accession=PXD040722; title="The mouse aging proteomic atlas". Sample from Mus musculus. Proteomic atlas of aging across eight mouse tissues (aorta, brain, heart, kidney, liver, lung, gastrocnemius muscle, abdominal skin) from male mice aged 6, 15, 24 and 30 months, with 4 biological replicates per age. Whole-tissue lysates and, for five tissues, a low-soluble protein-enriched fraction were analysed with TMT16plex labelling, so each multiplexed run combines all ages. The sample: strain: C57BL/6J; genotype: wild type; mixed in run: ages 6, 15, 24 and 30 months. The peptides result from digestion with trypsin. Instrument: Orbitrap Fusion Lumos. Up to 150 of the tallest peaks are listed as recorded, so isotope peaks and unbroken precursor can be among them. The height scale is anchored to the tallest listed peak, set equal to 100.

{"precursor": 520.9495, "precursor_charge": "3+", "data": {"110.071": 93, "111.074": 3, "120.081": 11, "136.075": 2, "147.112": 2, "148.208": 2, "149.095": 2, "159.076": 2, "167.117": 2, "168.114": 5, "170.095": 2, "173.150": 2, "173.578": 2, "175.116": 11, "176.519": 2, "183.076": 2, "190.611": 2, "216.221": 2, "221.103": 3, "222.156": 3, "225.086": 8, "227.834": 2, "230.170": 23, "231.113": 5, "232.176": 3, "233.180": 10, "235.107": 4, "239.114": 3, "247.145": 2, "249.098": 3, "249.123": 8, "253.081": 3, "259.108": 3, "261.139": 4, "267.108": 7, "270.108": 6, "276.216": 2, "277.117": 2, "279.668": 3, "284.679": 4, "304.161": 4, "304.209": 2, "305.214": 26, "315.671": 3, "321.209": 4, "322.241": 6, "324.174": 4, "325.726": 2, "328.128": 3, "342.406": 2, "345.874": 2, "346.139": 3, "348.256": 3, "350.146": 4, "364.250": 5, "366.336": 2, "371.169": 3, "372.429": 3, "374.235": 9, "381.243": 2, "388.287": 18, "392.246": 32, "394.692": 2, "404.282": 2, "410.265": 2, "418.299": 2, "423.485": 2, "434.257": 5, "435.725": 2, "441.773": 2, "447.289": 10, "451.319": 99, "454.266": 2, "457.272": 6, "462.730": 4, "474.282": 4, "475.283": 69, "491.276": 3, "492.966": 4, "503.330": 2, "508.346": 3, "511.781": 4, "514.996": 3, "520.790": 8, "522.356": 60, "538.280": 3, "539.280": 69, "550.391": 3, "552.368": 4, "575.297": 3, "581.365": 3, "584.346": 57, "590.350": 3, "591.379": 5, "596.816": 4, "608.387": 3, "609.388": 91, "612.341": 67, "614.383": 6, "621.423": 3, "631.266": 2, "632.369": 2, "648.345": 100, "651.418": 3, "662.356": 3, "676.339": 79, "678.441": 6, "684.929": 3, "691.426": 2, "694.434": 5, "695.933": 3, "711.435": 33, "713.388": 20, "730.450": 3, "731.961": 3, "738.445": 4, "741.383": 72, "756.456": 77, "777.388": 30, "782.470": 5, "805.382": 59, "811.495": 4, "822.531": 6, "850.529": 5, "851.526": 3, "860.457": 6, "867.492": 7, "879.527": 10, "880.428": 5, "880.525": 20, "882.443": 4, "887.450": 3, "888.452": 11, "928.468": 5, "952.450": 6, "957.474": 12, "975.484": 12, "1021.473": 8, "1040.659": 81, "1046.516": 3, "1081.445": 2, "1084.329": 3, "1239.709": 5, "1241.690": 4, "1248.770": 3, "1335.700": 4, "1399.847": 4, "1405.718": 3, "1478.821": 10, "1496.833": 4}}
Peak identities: 110.071 (Imm-H), 111.074 (Imm-H 13C), 120.081 (Imm-F), 159.076 (SA internal), 235.107 (FS internal), 239.114 (HE-28 internal), 249.098 (HE-18 internal), 249.123 (EF-28 internal), 259.108 (EF-18 internal), 267.108 (HE internal), 277.117 (EF internal), 305.214 (intact tag), 364.250 (a1), 392.246 (b1), 451.319 (y1), 475.283 (b2-64), 511.781 (y6^2), 539.280 (b2), 591.379 (y3-18), 609.388 (y3), 612.341 (b3-64), 648.345 (a3), 676.339 (b3), 738.445 (y4-18), 741.383 (b4-64), 756.456 (y4), 777.388 (a4), 805.382 (b4), 867.492 (y5-18), 888.452 (b5-64), 952.450 (b5), 975.484 (b6-64), 1021.473 (b6-18), 1046.516 (b7-64)
Top candidate: (tmtpro)-SM(ox)HEFSAK(tmtpro)
Match confidence: 0.98
Elemental formula: C56[13C]14H111N13[15N]4O20S
Monoisotopic mass: 1559.8263 Da
Backbone bonds with an ion: 6 of 7
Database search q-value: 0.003
Precursor neutral mass: 1559.827 Da
Order taken from the database: S6-A7